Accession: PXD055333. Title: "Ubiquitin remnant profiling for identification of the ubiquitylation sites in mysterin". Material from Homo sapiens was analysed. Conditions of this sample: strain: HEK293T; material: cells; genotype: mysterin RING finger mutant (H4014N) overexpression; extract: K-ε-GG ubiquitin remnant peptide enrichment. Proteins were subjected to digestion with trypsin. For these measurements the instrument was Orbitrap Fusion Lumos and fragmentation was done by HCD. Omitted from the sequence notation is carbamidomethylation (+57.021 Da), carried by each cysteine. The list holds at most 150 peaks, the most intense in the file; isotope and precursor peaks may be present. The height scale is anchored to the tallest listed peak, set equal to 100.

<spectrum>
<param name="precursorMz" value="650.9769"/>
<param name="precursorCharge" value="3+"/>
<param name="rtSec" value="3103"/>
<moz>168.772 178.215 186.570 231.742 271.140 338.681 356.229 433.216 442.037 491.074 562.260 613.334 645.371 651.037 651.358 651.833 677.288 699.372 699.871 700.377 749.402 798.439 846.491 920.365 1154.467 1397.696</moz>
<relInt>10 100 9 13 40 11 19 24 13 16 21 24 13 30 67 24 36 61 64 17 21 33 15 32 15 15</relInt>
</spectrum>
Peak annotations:
mz,ion
356.229,b2
433.216,y4
562.260,y5
677.288,y6
920.365,y8
1154.467,y10
Candidate: LK(gg)AIEQSFDQDESGNR
Confidence: 90%
Modified residues: a diglycine remnant of ubiquitin on K2; Elemental formula: C80H127N25O32; Calculated mass: 1949.9079 Da; Error: +0.5 ppm; Intensity explained: 20%; Cleavages seen: 6 of 15; Protein: Syntaxin-2 (STX2, P32856); Taxon: Homo sapiens; Residues whose order the peaks leave open: L1-K2, A3-Q6, S7-F8, D9-Q10, S13-R16